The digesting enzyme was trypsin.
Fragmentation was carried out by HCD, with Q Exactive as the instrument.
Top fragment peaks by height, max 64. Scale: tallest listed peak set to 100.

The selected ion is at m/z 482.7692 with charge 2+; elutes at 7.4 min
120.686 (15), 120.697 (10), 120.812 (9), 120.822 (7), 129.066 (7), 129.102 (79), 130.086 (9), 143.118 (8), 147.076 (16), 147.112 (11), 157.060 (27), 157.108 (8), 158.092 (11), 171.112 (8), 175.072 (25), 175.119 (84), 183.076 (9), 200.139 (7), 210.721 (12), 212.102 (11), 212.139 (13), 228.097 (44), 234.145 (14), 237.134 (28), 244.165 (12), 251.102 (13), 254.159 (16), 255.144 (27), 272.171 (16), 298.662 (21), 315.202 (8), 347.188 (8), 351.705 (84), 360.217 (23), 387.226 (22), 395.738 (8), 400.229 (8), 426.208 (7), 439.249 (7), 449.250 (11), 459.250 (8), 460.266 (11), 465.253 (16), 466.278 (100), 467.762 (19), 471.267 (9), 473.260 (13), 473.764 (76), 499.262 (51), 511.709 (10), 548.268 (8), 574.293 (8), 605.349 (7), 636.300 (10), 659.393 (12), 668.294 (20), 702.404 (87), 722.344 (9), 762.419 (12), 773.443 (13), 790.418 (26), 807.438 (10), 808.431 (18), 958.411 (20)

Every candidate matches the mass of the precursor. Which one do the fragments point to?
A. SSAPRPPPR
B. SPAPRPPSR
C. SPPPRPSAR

A, sequence SSAPRPPPR.

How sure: 99%
Explained peaks: 175.119: y1 +R | 272.171: y2 +P | 466.278: y4 +PP | 360.217: y6^2+ +PR | 395.738: y7^2+ +A | 439.249: y8^2+ +S | 175.072: b2 +SS | 499.262: b5 +APR | 298.662: b6^2+ +P | 347.188: b7^2+ +P | 790.418: b8 +P | 157.108: y1-H2O | 158.092: y1-NH3 | 254.159: y2-H2O | 255.144: y2-NH3 | 449.250: y4-NH3 | 605.349: y5-NH3 | 702.404: y6-NH3 | 351.705: y6-NH3^2+ | 773.443: y7-NH3 | 387.226: y7-NH3^2+ | 157.060: b2-H2O | 228.097: b3-H2O | 147.076: a2 | 471.267: a5 | 473.764: precursor-H2O^2+